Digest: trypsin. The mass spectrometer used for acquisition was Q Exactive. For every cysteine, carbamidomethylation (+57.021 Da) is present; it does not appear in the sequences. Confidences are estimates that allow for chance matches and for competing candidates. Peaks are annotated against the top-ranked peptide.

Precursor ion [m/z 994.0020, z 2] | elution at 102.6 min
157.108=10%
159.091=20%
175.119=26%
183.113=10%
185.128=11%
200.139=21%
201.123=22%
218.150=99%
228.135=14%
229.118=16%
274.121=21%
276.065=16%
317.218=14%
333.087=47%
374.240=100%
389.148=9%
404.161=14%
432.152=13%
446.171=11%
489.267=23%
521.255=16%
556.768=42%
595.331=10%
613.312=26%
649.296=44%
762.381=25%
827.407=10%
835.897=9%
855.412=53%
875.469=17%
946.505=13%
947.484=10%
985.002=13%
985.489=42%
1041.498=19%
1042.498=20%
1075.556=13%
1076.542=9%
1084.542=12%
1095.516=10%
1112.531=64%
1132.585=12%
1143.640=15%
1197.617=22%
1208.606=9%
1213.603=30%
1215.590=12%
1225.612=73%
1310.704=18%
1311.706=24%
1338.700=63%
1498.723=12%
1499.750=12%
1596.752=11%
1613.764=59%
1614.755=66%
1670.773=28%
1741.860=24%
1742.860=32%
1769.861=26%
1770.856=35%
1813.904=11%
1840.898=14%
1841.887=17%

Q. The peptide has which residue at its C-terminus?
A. Lysine (K).

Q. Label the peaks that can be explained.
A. 218.150 y2 +AK, 317.218 y3 +V, 374.240 y4 +G, 489.267 y5 +D, 649.296 y6 +C, 762.381 y7 +L, 875.469 y8 +L, 946.505 y9 +A, 1132.585 y10 +W, 595.331 b5, 855.412 b7 +ME, 1041.498 b8 +W, 521.255 b8++, 1112.531 b9 +A, 556.768 b9++, 1225.612 b10 +L, 613.312 b10++, 1338.700 b11 +L, 1498.723 b12 +C, 1613.764 b13 +D, 1670.773 b14 +G, 835.897 b14++, 1769.861 b15 +V, 1840.898 b16 +A, 200.139 y2-H2O, 201.123 y2-NH3, 1095.516 b9-NH3, 1084.542 a9, 1197.617 a10, 1310.704 a11, 1741.860 a15, 985.002 precursor-H2O++, 985.489 precursor-NH3++, 185.128 AL internal, 228.135 IN internal, 274.121 LC internal, 276.065 CD internal, 333.087 CDG internal, 389.148 LCD internal, 432.152 CDGV internal, 446.171 LCDG internal, 159.091 imm(W), 1042.498 b8 iso1, 1311.706 a11 iso1, 1614.755 b13 iso1, 1742.860 a15 iso1, 1770.856 b15 iso1, 1841.887 b16 iso1

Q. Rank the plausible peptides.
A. RPINNMEWALLCDGVAK
Probability correct: 99%
Lower-ranked matches: -

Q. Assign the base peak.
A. The peak at m/z 374.240 is the ion y4, which here means the last 4 residues (GVAK), charge 1+.

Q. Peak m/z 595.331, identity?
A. m/z: 595.331 | Ion: b5 | Description: the first 5 residues (RPINN), charge 1+

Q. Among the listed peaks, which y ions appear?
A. y2, y3, y4, y5, y6, y7, y8, y9 and y10.